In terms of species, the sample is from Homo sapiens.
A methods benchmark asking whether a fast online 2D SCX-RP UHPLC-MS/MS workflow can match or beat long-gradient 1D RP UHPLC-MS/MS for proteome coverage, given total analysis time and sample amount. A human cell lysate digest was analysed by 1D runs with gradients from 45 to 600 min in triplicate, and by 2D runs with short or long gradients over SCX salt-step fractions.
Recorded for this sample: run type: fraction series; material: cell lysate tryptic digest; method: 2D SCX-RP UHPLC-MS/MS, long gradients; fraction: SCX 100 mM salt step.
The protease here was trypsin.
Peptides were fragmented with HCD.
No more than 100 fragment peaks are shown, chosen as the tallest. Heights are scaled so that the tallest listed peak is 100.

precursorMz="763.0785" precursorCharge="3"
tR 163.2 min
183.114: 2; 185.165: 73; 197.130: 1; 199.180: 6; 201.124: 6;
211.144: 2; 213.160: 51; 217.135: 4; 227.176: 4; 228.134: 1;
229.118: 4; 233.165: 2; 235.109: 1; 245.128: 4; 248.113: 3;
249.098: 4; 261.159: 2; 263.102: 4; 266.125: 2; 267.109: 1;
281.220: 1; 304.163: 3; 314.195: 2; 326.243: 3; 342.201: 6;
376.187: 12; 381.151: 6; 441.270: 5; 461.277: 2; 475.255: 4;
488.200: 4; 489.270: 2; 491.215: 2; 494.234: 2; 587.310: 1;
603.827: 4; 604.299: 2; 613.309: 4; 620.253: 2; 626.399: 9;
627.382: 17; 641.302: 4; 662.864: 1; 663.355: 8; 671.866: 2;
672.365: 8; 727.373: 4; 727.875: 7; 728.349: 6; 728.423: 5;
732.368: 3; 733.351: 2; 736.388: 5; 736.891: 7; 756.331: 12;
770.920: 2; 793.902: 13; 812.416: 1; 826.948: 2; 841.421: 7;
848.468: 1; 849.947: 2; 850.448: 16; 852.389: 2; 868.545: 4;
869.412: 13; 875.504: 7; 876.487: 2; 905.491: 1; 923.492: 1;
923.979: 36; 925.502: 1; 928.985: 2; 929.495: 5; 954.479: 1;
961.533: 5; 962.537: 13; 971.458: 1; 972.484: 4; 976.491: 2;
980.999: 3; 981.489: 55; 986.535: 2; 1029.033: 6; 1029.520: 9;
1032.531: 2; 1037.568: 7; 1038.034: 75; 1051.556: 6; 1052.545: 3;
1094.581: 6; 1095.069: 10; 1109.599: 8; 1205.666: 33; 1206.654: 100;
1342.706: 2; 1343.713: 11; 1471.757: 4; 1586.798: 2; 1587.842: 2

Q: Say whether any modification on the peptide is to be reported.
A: Modified: yes (deamidation on Q18).

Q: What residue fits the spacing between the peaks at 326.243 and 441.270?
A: The match is aspartate (D): gap 115.027, residue mass 115.027.

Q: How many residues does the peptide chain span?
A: It contains 19 residues.

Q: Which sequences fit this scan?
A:
* VLLDFLDQHPFSFTPLIQ[Deamidated]R (confidence 99%)

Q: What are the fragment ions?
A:
  304.163 y2
  627.382 y5
  314.195 y5^2
  728.423 y6
  875.504 y7
  962.537 y8
  1109.599 y9
  1206.654 y10
  603.827 y10^2
  1343.713 y11
  672.365 y11^2
  1471.757 y12
  736.388 y12^2
  1586.798 y13
  793.902 y13^2
  850.448 y14^2
  923.979 y15^2
  981.489 y16^2
  1038.034 y17^2
  1094.581 y18^2
  213.160 b2
  326.243 b3
  441.270 b4
  663.355 b11^2
  727.373 y12-H2O^2
  727.875 y12-NH3^2
  972.484 y16-H2O^2
  1029.033 y17-H2O^2
  1029.520 y17-NH3^2
  185.165 a2
  199.180 int. LL-CO
  201.124 int. LD-CO
  211.144 int. PL
  217.135 int. PF-CO
  227.176 int. LL
  229.118 int. LD
  233.165 int. FL-CO
  235.109 int. FS
  245.128 int. PF
  261.159 int. FL
  263.102 int. DF
  266.125 int. QH
  342.201 int. LLD
  376.187 int. LDF
  381.151 int. DQH
  489.270 int. LLDF
  491.215 int. DFLD
  494.234 int. LDQH
  736.891 y12^2 iso1

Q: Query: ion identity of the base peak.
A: The ion at m/z 1206.654 is y10, corresponding to the last 10 residues (PFSFTPLIQR), charge 1+.

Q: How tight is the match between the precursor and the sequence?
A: Theoretical m/z 763.0756; mass error +3.9 ppm.